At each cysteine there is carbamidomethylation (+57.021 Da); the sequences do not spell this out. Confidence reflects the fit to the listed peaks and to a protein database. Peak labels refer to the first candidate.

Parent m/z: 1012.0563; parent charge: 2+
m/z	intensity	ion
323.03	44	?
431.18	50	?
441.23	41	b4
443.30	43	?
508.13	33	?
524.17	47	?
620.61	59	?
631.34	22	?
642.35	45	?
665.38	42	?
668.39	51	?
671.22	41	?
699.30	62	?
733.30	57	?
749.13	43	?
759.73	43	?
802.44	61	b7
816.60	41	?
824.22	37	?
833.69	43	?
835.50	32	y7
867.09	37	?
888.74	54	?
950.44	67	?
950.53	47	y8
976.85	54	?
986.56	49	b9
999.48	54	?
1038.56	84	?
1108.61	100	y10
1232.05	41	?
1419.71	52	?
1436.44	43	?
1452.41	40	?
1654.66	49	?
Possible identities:
#1 [Acetyl]-ALDVFTLLASDGIYITLR, 40%

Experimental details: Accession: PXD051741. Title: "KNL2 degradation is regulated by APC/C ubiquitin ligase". The sample material stems from Arabidopsis thaliana. Sample conditions: extract: IgG bead affinity purification, in-gel tryptic digest. Protein digestion was performed with trypsin. The spectra were recorded on maXis.